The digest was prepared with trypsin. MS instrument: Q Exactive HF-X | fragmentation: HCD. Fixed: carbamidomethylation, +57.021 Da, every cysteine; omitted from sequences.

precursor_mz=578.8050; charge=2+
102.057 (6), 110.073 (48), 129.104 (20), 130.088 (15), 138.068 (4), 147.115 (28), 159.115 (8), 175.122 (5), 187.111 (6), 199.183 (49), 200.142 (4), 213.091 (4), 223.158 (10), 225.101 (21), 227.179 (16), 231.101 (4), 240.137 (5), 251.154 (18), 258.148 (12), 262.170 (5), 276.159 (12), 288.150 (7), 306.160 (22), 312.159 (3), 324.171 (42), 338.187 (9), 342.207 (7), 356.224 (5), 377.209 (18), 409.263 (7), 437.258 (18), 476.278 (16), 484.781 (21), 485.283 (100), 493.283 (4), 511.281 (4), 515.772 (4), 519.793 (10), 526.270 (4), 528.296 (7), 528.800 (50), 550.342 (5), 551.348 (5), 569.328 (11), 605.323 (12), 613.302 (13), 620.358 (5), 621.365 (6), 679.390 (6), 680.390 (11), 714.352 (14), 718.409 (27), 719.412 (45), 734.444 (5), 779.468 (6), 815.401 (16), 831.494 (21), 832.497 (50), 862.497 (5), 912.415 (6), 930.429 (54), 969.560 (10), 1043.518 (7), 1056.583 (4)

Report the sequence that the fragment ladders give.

The 2+ precursor at m/z 578.8050 corresponds to a neutral mass of 1155.595 Da.

The y ladder begins at 19.018 (water plus a proton) and is read from the C-terminus:
y1 175.122: +156.104 = R
y2 338.187: +163.065 = Y
y4 526.270: +188.083 = a gap, perhaps S + T
y5 613.302: +87.032 = S
y6 714.352: +101.050 = T
y7 815.401: +101.049 = T
y8 930.429: +115.028 = D
y9 1043.518: +113.089 = L/I
Interval from the last y ion to the full peptide (MH+): 113.08 = L/I

Take a proton (1.007) as the start and read the b series from the N-terminus:
b2 227.179: +226.172 = a gap consistent with L/I + L/I
b3 342.207: +115.028 = D

Combined: LLDTTS<gap 188.083>YR. These steps give only the mass of each gap. Read L as L or I.

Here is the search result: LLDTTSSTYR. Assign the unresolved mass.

The gap of 188.083 is ST, calculated 188.080.
Peptide mass: 1155.577 Da (calculated).

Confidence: firm
Assignments:
| m/z | ion |
|---|---|
| 175.122 | y1 |
| 199.183 | a2 |
| 227.179 | b2 |
| 338.187 | y2 |
| 342.207 | b3 |
| 526.270 | y4 |
| 613.302 | y5 |
| 714.352 | y6 |
| 815.401 | y7 |
| 912.415 | y8-H2O |
| 930.429 | y8 |
| 1043.518 | y9 |
Likely also present: VSHLIEVTEK, 2+, precursor 577.83. Ions: y1 147.115, b2 187.111, y2 276.159, b3 324.171, y3 377.209, b4 437.258, y4 476.278, b5 550.342, y5 605.323, b6 679.390, y6 718.409, y7 831.494